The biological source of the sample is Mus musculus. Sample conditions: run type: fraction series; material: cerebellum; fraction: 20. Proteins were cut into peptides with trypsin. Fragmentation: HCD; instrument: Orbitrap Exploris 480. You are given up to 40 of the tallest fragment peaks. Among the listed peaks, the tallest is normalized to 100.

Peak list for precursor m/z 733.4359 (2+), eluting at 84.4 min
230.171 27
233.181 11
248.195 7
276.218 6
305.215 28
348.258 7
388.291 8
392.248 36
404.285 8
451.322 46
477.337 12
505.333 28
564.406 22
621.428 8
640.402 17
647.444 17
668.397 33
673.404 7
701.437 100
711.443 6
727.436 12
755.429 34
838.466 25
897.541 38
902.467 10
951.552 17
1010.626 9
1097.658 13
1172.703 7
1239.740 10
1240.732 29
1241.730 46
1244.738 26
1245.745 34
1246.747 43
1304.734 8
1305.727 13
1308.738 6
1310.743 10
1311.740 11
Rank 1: (tmtpro)-SLYSM(ox)IK(tmtpro) 99%
Precursor error: +4.4 ppm
Bonds covered: 6 of 6
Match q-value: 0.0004
Assignments: intact tag (305.215), b1 (392.248), y1 (451.322), a2 (477.337), b2 (505.333), y2 (564.406), a3 (640.402), y3-CH4SO (647.444), b3 (668.397), precursor-CH4SO^2 (701.437), y3 (711.443), a4 (727.436), b4 (755.429), b5-CH4SO (838.466), y5-CH4SO (897.541), b5 (902.467), b6-CH4SO (951.552), y6-CH4SO (1010.626)